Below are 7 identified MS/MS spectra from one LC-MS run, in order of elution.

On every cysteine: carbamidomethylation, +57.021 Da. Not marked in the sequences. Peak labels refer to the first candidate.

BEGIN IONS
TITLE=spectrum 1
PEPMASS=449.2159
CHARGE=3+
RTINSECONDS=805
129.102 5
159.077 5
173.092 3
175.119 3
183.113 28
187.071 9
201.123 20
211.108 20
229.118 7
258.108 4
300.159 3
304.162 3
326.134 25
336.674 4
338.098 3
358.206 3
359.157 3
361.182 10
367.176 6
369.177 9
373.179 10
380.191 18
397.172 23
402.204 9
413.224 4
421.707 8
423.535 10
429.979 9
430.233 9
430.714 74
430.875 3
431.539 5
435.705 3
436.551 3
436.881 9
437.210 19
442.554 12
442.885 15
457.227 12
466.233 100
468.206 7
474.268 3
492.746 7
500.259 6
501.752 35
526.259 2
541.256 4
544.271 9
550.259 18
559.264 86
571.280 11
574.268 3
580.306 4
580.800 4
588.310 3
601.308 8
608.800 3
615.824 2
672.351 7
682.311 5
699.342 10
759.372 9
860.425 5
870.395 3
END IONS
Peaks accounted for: y1 +R at 175.119, y3 +HT at 413.224, y4 +S at 500.259, y5 +T at 601.308, y6^2+ +A at 336.674, y7 +S at 759.372, y7^2+ at 380.191, y8 +T at 860.425, y8^2+ at 430.714, y9^2+ +A at 466.233, y10^2+ +A at 501.752, y11^2+ +D at 559.264, y11^3+ at 373.179, y12^2+ +V at 608.800, b2 +EV at 229.118, y8-H2O^2+ at 421.707, y9-H2O^2+ at 457.227, y10-H2O^2+ at 492.746, y11-H2O^2+ at 550.259, b2-H2O at 211.108, b3-H2O at 326.134, b4-H2O at 397.172, b5-H2O at 468.206, a2 at 201.123, SA internal at 159.077, AT internal at 173.092, DA internal at 187.071, DAA internal at 258.108, DAAT internal at 359.157
Proposed sequence: EVDAATSATSHTR
Match confidence: near certain
Observed mass: 1344.626 Da

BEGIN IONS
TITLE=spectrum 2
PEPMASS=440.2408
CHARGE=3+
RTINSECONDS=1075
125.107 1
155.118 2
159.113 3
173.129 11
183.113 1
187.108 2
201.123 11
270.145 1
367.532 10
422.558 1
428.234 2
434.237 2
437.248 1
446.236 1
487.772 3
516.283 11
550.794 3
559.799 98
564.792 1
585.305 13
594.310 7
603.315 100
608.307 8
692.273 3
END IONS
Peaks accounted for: y4 at 446.236, y9^2+ at 487.772, y10^2+ +G at 516.283, y11^2+ +S at 559.799, y12^2+ +S at 603.315, b2 +LS at 201.123, y11-H2O^2+ at 550.794, y12-H2O^2+ at 594.310, b2-H2O at 183.113, b3-H2O at 270.145, b9-H2O^2+ at 428.234, a2 at 173.129, precursor-H2O^3+ at 434.237
Proposed sequence: LSSGTLRSASSPR
Match confidence: very likely
Observed mass: 1317.701 Da

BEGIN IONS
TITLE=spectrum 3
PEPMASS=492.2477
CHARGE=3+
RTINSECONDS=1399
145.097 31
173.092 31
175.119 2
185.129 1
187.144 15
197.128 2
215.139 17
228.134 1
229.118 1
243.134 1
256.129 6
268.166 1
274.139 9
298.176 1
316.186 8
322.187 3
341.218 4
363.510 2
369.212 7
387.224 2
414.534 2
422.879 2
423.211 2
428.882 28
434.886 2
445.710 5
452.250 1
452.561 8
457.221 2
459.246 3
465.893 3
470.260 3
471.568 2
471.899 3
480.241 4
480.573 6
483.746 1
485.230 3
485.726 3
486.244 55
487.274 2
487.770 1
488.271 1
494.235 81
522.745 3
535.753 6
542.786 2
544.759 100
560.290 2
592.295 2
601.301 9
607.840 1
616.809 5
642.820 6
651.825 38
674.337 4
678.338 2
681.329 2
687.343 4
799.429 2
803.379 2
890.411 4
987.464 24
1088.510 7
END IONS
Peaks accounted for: y1 +R at 175.119, y2 +F at 322.187, y3 +H at 459.246, y4 +T at 560.290, y5 +N at 674.337, y6 +E at 803.379, y7 +S at 890.411, y7^2+ at 445.710, y8 +P at 987.464, y8^2+ at 494.235, y9 +T at 1088.510, y9^2+ at 544.759, y10^2+ +I at 601.301, y11^2+ +T at 651.825, y11^3+ at 434.886, y12^2+ +A at 687.343, b2 +TA at 173.092, b3 +T at 274.139, b4 +I at 387.224, b5 +T at 488.271, y8-H2O^2+ at 485.230, y8-NH3^2+ at 485.726, y9-H2O^2+ at 535.753, y10-H2O^2+ at 592.295, y11-H2O^2+ at 642.820, y12-H2O^2+ at 678.338, b3-H2O at 256.129, b4-H2O at 369.212, b5-H2O at 470.260, a2 at 145.097, precursor-H2O^3+ at 486.244, TI-CO internal at 187.144, TI-H2O internal at 197.128, TI internal at 215.139, TIT-H2O internal at 298.176, TIT internal at 316.186
Proposed sequence: TATITPSENTHFR
Match confidence: near certain
Observed mass: 1473.721 Da

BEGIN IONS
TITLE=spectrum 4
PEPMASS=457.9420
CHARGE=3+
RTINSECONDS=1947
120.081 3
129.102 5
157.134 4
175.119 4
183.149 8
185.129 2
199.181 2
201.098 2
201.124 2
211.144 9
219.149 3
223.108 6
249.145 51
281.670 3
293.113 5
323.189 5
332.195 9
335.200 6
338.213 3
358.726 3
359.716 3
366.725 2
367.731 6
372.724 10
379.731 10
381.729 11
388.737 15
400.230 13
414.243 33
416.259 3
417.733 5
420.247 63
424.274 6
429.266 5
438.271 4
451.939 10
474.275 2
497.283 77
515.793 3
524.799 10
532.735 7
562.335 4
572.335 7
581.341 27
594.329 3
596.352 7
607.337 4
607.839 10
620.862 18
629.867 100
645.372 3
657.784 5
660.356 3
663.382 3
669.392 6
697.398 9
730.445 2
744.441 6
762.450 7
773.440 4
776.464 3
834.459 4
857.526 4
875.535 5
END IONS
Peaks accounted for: y1 +R at 175.119, y4 +PGA at 400.230, y5 +P at 497.283, y5^2+ at 249.145, y6 +V at 596.352, y7 +T at 697.398, y8 +H at 834.459, y8^2+ at 417.733, y9^2+ +L at 474.275, y10^2+ +T at 524.799, y11^2+ +L at 581.341, y12^2+ +P at 629.867, y12^3+ at 420.247, b2 +IP at 211.144, b6^2+ at 338.213, b7 +T at 776.464, b7^2+ at 388.737, b8 +V at 875.535, b8^2+ at 438.271, y10-H2O^2+ at 515.793, y11-H2O^2+ at 572.335, y12-H2O^2+ at 620.862, b7-H2O^2+ at 379.731, b8-H2O at 857.526, b8-H2O^2+ at 429.266, a2 at 183.149, precursor-H2O^3+ at 451.939, TV internal at 201.124, PLTLH internal at 562.335, PLTLHT internal at 663.382
Proposed sequence: IPLTLHTVPPGAR
Match confidence: near certain
Observed mass: 1370.804 Da

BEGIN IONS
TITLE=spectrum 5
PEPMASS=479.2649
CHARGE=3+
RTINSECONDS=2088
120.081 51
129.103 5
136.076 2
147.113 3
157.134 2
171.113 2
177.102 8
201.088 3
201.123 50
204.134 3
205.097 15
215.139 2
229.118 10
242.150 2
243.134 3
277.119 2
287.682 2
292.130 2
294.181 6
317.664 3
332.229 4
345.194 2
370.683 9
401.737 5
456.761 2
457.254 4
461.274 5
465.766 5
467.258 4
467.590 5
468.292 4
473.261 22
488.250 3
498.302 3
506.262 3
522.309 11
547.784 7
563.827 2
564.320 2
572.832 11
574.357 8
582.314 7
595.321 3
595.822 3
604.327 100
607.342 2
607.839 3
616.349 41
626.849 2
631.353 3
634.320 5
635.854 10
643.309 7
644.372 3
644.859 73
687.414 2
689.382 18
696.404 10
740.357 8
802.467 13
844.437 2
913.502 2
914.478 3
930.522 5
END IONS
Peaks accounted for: y1 +K at 147.113, y2 +G at 204.134, y3 +K at 332.229, y4 +E at 461.274, y5 +L at 574.357, y5^2+ at 287.682, y6 +D at 689.382, y6^2+ at 345.194, y7 +L at 802.467, y7^2+ at 401.737, y8 +Q at 930.522, y8^2+ at 465.766, y9^2+ +L at 522.309, y10^2+ +T at 572.832, y11^2+ +S at 616.349, y12^2+ +G at 644.859, b2 +FG at 205.097, b3 +S at 292.130, b5 +TL at 506.262, b6 +Q at 634.320, y1-H2O at 129.103, y8-NH3 at 913.502, y8-H2O^2+ at 456.761, y8-NH3^2+ at 457.254, y10-H2O^2+ at 563.827, y10-NH3^2+ at 564.320, y11-H2O^2+ at 607.342, y11-NH3^2+ at 607.839, y12-H2O^2+ at 635.854, b5-H2O at 488.250, a2 at 177.102, precursor-H2O^3+ at 473.261, LD-CO internal at 201.123, TL internal at 215.139, LD internal at 229.118, LQ internal at 242.150, LE internal at 243.134, imm F at 120.081
Proposed sequence: FGSTLQLDLEKGK
Match confidence: near certain
Observed mass: 1434.773 Da

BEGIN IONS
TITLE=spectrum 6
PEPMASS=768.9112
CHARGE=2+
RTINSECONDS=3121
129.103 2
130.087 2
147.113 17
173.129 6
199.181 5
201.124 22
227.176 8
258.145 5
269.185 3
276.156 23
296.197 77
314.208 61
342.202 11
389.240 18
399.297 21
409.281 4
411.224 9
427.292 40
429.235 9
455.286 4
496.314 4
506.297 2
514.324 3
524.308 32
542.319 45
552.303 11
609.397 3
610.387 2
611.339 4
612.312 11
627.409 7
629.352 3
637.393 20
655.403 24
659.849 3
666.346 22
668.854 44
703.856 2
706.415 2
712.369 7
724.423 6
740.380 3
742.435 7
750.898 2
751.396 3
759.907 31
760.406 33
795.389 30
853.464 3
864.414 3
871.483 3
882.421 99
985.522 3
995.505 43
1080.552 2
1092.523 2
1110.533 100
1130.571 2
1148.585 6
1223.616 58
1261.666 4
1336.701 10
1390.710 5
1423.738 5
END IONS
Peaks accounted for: y1 +K at 147.113, y2 +E at 276.156, y3 +L at 389.240, y4 +Y at 552.303, y5 +N at 666.346, y6 +E at 795.389, y7 +S at 882.421, y8 +L at 995.505, y9 +D at 1110.533, y10 +L at 1223.616, y10^2+ at 612.312, y11 +I at 1336.701, y11^2+ at 668.854, y12 +S at 1423.738, y12^2+ at 712.369, b2 +LS at 201.124, b3 +I at 314.208, b4 +L at 427.292, b5 +D at 542.319, b6 +L at 655.403, b7 +S at 742.435, b8 +E at 871.483, b9 +N at 985.522, b10 +Y at 1148.585, b11 +L at 1261.666, b12 +E at 1390.710, y1-H2O at 129.103, y1-NH3 at 130.087, y2-H2O at 258.145, y7-H2O at 864.414, y9-H2O at 1092.523, y11-H2O^2+ at 659.849, y12-NH3^2+ at 703.856, b3-H2O at 296.197, b4-H2O at 409.281, b5-H2O at 524.308, b6-H2O at 637.393, b7-H2O at 724.423, b8-H2O at 853.464, b10-H2O at 1130.571, a2 at 173.129, a4 at 399.297, a5 at 514.324, a6 at 627.409, precursor-H2O^2+ at 759.907, precursor-NH3^2+ at 760.406, IL-CO internal at 199.181, IL internal at 227.176, ILD internal at 342.202, SILD internal at 429.235, ILDL internal at 455.286
Proposed sequence: LSILDLSENYLEK
Match confidence: near certain
Observed mass: 1535.808 Da

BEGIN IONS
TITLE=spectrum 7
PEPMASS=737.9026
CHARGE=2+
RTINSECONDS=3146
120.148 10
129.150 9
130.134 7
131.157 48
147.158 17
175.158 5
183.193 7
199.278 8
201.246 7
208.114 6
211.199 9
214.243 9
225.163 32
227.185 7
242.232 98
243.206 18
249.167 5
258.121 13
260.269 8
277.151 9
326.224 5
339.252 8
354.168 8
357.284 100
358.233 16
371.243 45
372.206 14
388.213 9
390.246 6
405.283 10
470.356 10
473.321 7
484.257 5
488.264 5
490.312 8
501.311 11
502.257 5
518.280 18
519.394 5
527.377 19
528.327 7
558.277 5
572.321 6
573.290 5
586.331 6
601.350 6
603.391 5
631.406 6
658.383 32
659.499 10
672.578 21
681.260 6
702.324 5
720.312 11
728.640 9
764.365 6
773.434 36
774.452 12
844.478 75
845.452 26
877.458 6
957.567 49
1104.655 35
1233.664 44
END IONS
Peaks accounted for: y6 at 658.383, y7 +D at 773.434, y11 at 1233.664, b3-NH3 at 354.168
Proposed sequence: LQEFLADMGLPLK
Match confidence: very likely
Observed mass: 1473.791 Da

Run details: Recorded for this sample: run type: standard. Fragmentation by HCD. Material: synthetic peptides.